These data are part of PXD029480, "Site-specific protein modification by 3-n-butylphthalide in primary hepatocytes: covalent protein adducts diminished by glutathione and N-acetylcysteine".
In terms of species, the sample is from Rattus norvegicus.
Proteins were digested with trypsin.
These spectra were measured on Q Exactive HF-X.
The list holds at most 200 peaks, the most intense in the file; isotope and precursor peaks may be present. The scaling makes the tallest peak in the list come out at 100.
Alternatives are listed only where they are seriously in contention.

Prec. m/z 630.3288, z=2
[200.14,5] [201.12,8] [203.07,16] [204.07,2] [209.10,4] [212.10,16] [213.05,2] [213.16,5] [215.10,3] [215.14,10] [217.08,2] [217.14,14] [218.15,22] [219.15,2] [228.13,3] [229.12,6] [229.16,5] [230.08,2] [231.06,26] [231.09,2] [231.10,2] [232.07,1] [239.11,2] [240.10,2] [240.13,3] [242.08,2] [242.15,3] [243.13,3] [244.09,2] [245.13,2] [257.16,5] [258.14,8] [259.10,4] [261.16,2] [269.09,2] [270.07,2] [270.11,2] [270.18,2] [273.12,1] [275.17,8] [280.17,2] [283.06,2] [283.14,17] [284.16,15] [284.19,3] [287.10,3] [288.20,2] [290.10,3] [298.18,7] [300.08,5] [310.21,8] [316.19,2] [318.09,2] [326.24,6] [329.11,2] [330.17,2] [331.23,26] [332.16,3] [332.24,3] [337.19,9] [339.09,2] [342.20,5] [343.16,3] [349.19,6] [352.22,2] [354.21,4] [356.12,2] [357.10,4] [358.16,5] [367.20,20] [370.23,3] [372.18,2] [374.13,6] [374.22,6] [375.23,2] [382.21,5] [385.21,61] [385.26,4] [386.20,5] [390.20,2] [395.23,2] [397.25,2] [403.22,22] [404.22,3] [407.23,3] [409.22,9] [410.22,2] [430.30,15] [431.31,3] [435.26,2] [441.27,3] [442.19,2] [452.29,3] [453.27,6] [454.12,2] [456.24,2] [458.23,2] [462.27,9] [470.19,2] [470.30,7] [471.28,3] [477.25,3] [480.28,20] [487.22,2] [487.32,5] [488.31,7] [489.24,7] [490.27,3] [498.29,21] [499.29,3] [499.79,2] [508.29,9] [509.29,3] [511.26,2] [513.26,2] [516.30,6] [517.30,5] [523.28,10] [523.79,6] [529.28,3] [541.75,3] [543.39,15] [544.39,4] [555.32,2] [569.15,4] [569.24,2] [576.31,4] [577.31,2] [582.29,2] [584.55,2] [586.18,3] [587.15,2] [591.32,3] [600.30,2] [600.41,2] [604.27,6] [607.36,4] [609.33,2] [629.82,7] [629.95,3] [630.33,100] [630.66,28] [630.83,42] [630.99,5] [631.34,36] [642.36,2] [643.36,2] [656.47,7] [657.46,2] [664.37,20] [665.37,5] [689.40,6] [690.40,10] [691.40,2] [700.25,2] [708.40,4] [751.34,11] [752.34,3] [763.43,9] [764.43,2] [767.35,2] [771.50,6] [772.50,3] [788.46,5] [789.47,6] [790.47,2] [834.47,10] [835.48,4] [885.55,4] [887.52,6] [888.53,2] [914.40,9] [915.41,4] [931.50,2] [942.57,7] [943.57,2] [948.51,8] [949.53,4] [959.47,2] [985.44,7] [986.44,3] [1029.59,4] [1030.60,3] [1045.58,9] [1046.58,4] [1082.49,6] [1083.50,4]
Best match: DDSGNDIIVLAK
Assignment confidence: 0.99
Theoretical neutral mass: 1258.6405 Da; Precursor mass error: +2.0 ppm; Intensity explained: 30%; Cleavages seen: 9 of 11; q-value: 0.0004; Observed mass: 1258.643 Da; Order not fixed by the main ion series: A11-K12
Assignments:
y_2-H2O	200.14
y_2-NH3	201.12
a_2	203.07
b_2-H2O	213.05
y_2	218.15
b_2	231.06
internal-GND	287.10
a_3	290.10
b_3-H2O	300.08
b_3	318.09
y_3	331.23
internal-DII	342.20
internal-NDI	343.16
b_4-H2O	357.10
internal-DSGN	374.13
y_4	430.30
internal-DIIV	441.27
y_5	543.39
y_5 M+1	544.39
b_6-H2O	586.18
b_6-NH3	587.15
precursor^2	630.33
precursor^2 M+1	630.83
y_6	656.47
b_7-NH3	700.25
y_7	771.50
y_7 M+1	772.50
y_8	885.55
y_9	942.57
y_9 M+1	943.57
y_10	1029.59
y_10 M+1	1030.60